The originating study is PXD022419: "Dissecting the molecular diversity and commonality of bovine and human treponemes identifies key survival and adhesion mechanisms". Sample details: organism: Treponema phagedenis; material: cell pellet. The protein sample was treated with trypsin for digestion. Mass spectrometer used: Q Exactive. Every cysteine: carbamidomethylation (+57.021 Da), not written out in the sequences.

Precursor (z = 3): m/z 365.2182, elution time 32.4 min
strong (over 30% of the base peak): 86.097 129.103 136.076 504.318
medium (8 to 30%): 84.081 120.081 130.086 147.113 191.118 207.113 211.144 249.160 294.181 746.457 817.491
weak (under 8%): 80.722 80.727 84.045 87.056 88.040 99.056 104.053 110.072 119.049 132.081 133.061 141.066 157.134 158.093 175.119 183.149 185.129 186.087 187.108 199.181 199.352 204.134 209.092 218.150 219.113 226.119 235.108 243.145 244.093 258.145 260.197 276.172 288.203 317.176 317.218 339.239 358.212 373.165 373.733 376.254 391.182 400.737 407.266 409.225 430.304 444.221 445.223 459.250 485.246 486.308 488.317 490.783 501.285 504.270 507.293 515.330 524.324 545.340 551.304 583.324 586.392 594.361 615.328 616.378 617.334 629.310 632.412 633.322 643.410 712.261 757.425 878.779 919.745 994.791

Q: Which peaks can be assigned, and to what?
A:
  147.113 y(1) +K
  294.181 y(2) +F
  407.266 y(3) +L
  204.134 y(3)^2+
  504.318 y(4) +P
  632.412 y(5) +K
  746.457 y(6) +N
  373.733 y(6)^2+
  817.491 y(7) +A
  490.783 y(8)^2+ +Y
  400.737 b(7)^2+
  129.103 y(1)-18
  130.086 y(1)-17
  276.172 y(2)-18
  486.308 y(4)-18
  444.221 b(4)-18
  249.160 a(2)
  158.093 internal-AN-28
  183.149 internal-PL-28
  186.087 internal-AN
  207.113 internal-YA-28
  211.144 internal-PL
  235.108 internal-YA
  243.145 internal-NK
  339.239 internal-KPL
  358.212 internal-PLF
  84.081 imm. K-17
  86.097 imm. L/I
  87.056 imm. N
  120.081 imm. F
  136.076 imm. Y

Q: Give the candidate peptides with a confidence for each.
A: LYANKPLFK [very high, 99%]

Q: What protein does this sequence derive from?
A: Pyridine nucleotide-disulfide oxidoreductase (FUT82_09305, A0A0B7GWH3, Treponema phagedenis), residues 377 to 385.

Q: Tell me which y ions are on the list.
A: y1, y2, y3, y4, y5, y6, y7 and y8.

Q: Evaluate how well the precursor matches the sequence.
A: Computed m/z 365.2183, giving -0.4 ppm error.